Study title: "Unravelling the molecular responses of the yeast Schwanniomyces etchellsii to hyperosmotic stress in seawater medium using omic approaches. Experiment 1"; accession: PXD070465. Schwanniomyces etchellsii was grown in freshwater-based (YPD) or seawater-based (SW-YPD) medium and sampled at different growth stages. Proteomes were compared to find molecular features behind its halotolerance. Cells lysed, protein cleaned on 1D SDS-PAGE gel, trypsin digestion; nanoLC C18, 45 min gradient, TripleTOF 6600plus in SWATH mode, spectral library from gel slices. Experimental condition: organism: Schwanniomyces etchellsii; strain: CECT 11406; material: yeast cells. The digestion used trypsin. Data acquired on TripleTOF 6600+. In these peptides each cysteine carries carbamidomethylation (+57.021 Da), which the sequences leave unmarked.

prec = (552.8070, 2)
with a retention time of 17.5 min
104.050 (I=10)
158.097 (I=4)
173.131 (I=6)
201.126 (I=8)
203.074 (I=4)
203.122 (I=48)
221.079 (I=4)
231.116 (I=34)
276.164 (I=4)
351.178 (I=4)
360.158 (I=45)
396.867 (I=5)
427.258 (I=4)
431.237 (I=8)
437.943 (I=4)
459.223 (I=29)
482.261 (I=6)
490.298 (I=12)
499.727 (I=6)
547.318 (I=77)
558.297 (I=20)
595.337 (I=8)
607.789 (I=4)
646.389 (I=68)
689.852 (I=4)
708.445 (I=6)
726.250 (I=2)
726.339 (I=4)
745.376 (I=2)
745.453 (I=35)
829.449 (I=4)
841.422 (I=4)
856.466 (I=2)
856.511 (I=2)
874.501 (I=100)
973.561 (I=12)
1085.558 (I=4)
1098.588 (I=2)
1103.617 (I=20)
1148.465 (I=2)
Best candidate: MVEVVGTITR
Est. probability: 99%
Mods: none
Molecular formula: C47H85N13O15S
Mass error: -1.3 ppm
Backbone bonds with an ion: 7 of 9
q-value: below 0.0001
Observed mass: 1103.599 Da
Ions assigned:
m/z 874.501: y8
m/z 547.318: y5
m/z 646.389: y6
m/z 203.122: a2
m/z 360.158: b3
m/z 745.453: y7
m/z 231.116: b2
m/z 459.223: b4
m/z 558.297: b5
m/z 973.561: y9
m/z 490.298: y4
m/z 104.050: M immonium
m/z 276.164: y2
m/z 427.258: int VEVV
m/z 829.449: b8